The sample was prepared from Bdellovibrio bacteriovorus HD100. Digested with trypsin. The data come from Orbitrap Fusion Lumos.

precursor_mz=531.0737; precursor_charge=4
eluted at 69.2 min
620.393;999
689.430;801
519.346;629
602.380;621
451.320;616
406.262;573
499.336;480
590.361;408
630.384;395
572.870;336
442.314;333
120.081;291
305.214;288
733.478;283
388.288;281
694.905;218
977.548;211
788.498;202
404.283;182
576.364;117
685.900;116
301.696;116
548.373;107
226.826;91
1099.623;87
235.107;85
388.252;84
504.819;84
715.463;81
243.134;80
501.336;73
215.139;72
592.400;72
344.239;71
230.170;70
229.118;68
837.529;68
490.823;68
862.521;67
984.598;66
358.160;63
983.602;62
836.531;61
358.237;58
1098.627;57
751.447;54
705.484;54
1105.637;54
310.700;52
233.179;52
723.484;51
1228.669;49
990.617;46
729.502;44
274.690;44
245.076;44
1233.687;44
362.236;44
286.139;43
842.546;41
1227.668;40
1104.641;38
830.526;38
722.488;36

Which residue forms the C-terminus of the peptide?
K, lysine.

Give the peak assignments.
ion	m/z
imm F	120.081
int. IT	215.139
int. LE	243.134
int. ED	245.076
cleaved tag	305.214
int. LED	358.160
b1	406.262
y2^2	442.314
y1	451.320
y3-17^2	490.823
y3^2	499.336
b2-18	501.336
b2	519.346
y4^2	572.870
a3	592.400
b3-18	602.380
b3	620.393
y5^2	630.384
y6-18^2	685.900
y6^2	694.905
a4	705.484
b4-18	715.463
b4	733.478
y7^2	751.447
b5	862.521
b6	977.548

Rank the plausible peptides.
(+304.21)-TITLEDFNK(+304.21)K(+304.21)
Assignment confidence: 99%